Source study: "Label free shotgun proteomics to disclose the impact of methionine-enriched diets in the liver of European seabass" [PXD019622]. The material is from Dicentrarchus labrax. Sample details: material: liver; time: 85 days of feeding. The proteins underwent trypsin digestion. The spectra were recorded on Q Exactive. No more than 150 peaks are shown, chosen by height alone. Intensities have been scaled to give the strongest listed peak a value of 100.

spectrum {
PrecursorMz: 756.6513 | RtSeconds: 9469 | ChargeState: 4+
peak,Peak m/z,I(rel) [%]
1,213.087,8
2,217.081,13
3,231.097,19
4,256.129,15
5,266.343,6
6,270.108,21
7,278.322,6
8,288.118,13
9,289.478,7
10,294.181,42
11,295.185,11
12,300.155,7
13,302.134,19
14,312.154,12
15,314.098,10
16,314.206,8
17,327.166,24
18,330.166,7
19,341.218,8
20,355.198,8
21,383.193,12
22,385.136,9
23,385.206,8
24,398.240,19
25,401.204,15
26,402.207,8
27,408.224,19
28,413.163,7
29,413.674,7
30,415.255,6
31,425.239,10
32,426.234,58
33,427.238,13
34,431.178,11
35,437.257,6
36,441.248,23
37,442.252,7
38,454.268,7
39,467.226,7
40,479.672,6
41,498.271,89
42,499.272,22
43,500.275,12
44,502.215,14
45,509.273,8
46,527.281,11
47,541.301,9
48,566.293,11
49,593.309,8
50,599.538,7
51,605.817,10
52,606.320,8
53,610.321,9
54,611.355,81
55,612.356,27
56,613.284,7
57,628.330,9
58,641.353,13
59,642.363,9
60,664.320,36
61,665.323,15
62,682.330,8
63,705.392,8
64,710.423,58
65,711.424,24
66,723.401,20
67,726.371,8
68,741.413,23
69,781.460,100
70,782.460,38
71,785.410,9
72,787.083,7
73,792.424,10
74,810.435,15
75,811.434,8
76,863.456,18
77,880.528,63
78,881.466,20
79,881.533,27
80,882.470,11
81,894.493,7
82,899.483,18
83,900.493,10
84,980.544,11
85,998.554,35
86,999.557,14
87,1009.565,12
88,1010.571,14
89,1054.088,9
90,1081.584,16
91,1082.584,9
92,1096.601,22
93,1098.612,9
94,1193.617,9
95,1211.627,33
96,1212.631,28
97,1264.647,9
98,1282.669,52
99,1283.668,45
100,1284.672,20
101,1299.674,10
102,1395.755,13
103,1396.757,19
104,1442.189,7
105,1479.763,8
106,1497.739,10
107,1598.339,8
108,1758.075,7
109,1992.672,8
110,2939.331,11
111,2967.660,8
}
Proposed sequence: TGPAVTTLSAVTEAESLIADSEVAVIGFFK
Estimated confidence: very high
Modified residues: none | Elemental formula: C136H219N31O46 | Mass error: +0.3 ppm | Share of listed intensity explained: 78% | Bond coverage: 21 of 29 | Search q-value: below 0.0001 | Observed mass: 3022.576 Da
Annotated peaks:
mz,ion
781.460,y7+
498.271,y4+
611.355,y5+
880.528,y8+
426.234,b5+
710.423,y6+
1282.669,y12+
1283.668,y12+ iso1
294.181,y2+
782.460,y7+ iso1
998.554,b11+
1211.627,y11+
1212.631,y11+ iso1
881.533,y8+ iso1
612.356,y5+ iso1
327.166,b4+
711.424,y6+ iso1
741.413,b8+
441.248,y3+
1096.601,y10+
499.272,y4+ iso1
270.108,AES-H2O internal
1284.672,y12+ iso2
881.466,b10-H2O+
723.401,b8-H2O+
398.240,a5+
231.097,TE internal
302.134,TEA internal
408.224,b5-H2O+
1396.757,y13+ iso1
899.483,b10+
1081.584,b12-H2O+
256.129,b3+
401.204,AVTE internal
810.435,b9-H2O+
1010.571,y9+ iso1
999.557,b11+ iso1
1395.755,y13+
288.118,AES internal
217.081,ES internal
427.238,b5+ iso1
500.275,y4+ iso2
1009.565,y9+
312.154,VTE-H2O internal
980.544,b11-H2O+
527.281,b6+
882.470,b10-H2O+ iso1
431.178,TEAE internal
295.185,y2+ iso1
900.493,b10+ iso1
1497.739,b16-H2O+
1299.674,b14+
628.330,b7+
1082.584,b12-H2O+ iso1
1193.617,y11-H2O+
610.321,b7-H2O+
1264.647,y12-H2O+
314.206,SLI internal
811.434,b9-H2O+ iso1
509.273,b6-H2O+
341.218,AVIG internal
213.087,TE-H2O internal
402.207,AVTE internal iso1
442.252,y3+ iso1
330.166,VTE internal
300.155,IAD internal
415.255,VTTL internal